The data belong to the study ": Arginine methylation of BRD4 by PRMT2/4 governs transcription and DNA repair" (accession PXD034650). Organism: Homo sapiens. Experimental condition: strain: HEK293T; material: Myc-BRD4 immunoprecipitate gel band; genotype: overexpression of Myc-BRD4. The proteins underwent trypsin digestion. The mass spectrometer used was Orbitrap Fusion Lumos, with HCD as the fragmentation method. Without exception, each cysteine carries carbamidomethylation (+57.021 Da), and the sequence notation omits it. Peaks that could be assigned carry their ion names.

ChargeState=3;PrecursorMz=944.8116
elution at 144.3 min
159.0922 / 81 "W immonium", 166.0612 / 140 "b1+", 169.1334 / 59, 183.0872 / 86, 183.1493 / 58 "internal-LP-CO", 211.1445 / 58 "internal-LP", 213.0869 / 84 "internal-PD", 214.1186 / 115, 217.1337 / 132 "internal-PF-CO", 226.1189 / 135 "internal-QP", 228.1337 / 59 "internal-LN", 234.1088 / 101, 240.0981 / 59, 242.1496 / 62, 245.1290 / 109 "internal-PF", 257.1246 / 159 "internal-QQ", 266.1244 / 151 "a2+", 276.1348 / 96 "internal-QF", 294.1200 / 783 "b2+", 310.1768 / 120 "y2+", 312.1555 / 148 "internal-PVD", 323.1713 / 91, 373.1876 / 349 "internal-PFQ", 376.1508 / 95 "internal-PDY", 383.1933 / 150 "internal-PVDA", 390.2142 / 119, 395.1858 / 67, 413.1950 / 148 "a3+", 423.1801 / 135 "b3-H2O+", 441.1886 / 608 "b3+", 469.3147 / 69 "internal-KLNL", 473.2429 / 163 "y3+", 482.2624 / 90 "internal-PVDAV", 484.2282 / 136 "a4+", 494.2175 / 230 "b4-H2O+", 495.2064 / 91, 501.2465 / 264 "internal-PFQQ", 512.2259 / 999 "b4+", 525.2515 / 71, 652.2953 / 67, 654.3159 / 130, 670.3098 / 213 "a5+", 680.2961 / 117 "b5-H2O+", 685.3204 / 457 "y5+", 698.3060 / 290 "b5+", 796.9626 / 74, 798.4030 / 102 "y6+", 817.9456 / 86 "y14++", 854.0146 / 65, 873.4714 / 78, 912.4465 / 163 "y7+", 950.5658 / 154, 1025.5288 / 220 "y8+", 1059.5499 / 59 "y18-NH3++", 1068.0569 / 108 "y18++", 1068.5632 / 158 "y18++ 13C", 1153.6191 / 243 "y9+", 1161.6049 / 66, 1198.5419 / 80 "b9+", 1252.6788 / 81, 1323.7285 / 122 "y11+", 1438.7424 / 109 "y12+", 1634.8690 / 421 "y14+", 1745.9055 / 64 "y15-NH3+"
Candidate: [Formyl]-HQFAWPFQQPVDAVKLNLPDYYK [very likely, 90%]
Modifications: formylation on the N-terminus
Elemental formula: C136H190N32O35
Mass error: +2.1 ppm
Intensity explained: 84%
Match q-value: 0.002
Protein match: Bromodomain-containing protein 4 (BRD4, O60885)
Observed mass: 2831.413 Da